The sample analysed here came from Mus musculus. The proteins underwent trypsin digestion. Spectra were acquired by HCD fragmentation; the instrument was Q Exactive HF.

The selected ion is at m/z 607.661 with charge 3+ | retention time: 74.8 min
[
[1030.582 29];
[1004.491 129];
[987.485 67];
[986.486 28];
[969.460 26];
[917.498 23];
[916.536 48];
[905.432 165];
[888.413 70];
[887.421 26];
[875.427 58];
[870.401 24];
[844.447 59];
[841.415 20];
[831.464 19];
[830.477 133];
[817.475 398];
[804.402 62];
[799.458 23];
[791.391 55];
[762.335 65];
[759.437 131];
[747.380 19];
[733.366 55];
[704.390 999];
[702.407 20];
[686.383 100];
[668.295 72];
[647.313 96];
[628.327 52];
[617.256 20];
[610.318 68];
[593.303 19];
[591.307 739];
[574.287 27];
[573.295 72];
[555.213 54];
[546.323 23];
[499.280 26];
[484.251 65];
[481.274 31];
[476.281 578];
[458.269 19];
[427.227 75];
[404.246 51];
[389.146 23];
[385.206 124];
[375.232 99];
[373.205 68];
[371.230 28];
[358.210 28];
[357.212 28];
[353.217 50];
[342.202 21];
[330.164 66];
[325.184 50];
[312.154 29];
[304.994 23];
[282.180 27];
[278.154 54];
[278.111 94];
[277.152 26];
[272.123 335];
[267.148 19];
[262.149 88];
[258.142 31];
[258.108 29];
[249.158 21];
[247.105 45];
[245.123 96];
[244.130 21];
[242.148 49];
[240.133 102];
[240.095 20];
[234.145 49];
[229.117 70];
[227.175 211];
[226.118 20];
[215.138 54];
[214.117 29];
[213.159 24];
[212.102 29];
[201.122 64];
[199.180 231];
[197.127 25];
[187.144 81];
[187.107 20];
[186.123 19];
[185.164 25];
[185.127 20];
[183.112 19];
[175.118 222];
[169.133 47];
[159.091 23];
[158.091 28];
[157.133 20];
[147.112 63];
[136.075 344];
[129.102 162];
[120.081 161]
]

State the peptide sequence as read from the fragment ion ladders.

The neutral mass calculated from the precursor m/z 607.661 and charge 3+ is 1819.961 Da.

Stepping through the y ions from the C-terminus, beginning from water plus a proton (19.018):
y1 175.118: +156.100 = R
y2 262.149: +87.031 = S
y3 375.232: +113.083 = L/I
y4 476.281: +101.049 = T
y5 591.307: +115.026 = D
y6 704.390: +113.083 = L/I
y7 817.475: +113.085 = L/I
y8 916.536: +99.061 = V
y9 1030.582: +114.046 = N
Final y -> MH+: 790.39 = a stretch that the mass alone does not identify

b series, N-terminal residue first, counted from a proton (1.007):
b2 258.142: +257.135 = perhaps A + W, or E + K, or R + T (order unknown)
b3 371.230: +113.088 = L/I
b4 499.280: +128.050 = Q
b5 628.327: +129.047 = E
b6 791.391: +163.064 = Y
b7 905.432: +114.041 = N
b8 1004.491: +99.059 = V

Together the steps give <gap 257.135>LQEYNVLLDTLSR, with each open stretch written as its mass. Read L as L or I.

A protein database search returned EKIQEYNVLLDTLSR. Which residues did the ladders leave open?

257.135 Da is EK, whose residues add up to 257.138.
Peptide mass: 1819.968 Da (calculated).

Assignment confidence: 99%
Peaks accounted for: 175.118 y1 | 262.149 y2 | 375.232 y3 | 476.281 y4 | 591.307 y5 | 704.390 y6 | 817.475 y7 | 916.536 y8 | 1030.582 y9 | 484.251 y12^3+ | 258.142 b2 | 371.230 b3 | 499.280 b4 | 628.327 b5 | 791.391 b6 | 905.432 b7 | 1004.491 b8 | 158.091 y1-NH3 | 245.123 y2-NH3 | 358.210 y3-NH3 | 458.269 y4-H2O | 573.295 y5-H2O | 574.287 y5-NH3 | 686.383 y6-H2O | 799.458 y7-H2O | 240.133 b2-H2O | 353.217 b3-H2O | 481.274 b4-H2O | 610.318 b5-H2O | 887.421 b7-H2O | 888.413 b7-NH3 | 986.486 b8-H2O | 987.485 b8-NH3 | 183.112 LS-H2O internal | 185.164 VL-CO internal | 186.123 NV-CO internal | 187.144 TL-CO internal | 197.127 TL-H2O internal | 199.180 LL-CO internal | 201.122 LS internal | 213.159 VL internal | 214.117 NV internal | 215.138 TL internal | 227.175 LL internal | 229.117 LD internal | 240.095 QE-H2O internal | 242.148 IQ internal | 258.108 QE internal | 278.111 YN internal | 312.154 LDT-H2O internal | 330.164 LDT internal | 342.202 LLD internal | 136.075 Imm-Y